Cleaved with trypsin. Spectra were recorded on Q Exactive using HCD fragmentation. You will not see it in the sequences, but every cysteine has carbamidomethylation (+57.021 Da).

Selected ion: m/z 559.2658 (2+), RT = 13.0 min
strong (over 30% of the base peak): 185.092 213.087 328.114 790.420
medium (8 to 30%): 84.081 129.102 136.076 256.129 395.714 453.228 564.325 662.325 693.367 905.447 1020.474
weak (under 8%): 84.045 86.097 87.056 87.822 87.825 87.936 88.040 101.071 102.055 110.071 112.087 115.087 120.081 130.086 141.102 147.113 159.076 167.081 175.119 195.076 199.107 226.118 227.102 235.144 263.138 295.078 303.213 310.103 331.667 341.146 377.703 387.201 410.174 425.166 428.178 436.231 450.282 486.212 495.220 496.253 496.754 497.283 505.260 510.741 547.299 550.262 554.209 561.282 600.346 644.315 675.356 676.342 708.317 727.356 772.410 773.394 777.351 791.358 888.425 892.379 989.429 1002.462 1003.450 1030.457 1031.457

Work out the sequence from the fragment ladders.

Neutral mass 1116.517 Da (precursor m/z 559.2658, 2+).

In the y series, reading runs from the C-terminus and begins at water plus a proton (19.018):
y1 147.113: +128.095 = K
y2 303.213: +156.100 = R
y3 450.282: +147.069 = F
y4 564.325: +114.043 = N
y5 693.367: +129.042 = E
y6 790.420: +97.053 = P
y7 905.447: +115.027 = D
y8 1020.474: +115.027 = D
The whole peptide (MH+) lies 97.05 above the last y ion, matching P

Take a proton (1.007) as the start and read the b series from the N-terminus:
b2 213.087: +212.080 = possibly D + P
b3 328.114: +115.027 = D
b4 425.166: +97.052 = P
b5 554.209: +129.043 = E

The peptide matched here is PDDPENFRK; its mass is calculated as 1116.520 Da.

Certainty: very strong
Peaks accounted for:
790.420: y(6)
328.114: b(3)
213.087: b(2)
185.092: a(2)
395.714: y(6)^2
1020.474: y(8)
905.447: y(7)
129.102: y(1)-18
564.325: y(4)
84.081: Imm-K-17
693.367: y(5)
453.228: y(7)^2
773.394: y(6)-17
147.113: y(1)
644.315: internal PENFR
550.262: precursor-18^2
227.102: internal PE
450.282: y(3)
310.103: b(3)-18
130.086: y(1)-17
303.213: y(2)
102.055: Imm-E
772.410: y(6)-18
547.299: y(4)-17
510.741: y(8)^2
199.107: internal PE-28
341.146: internal PEN
1003.450: y(8)-17
486.212: b(8)^2
888.425: y(7)-17
387.201: y(6)-17^2
120.081: Imm-F
675.356: y(5)-18
425.166: b(4)
554.209: b(5)
84.045: Imm-E-18
1002.462: y(8)-18
676.342: y(5)-17
195.076: b(2)-18
112.087: Imm-R-17
87.056: Imm-N
88.040: Imm-D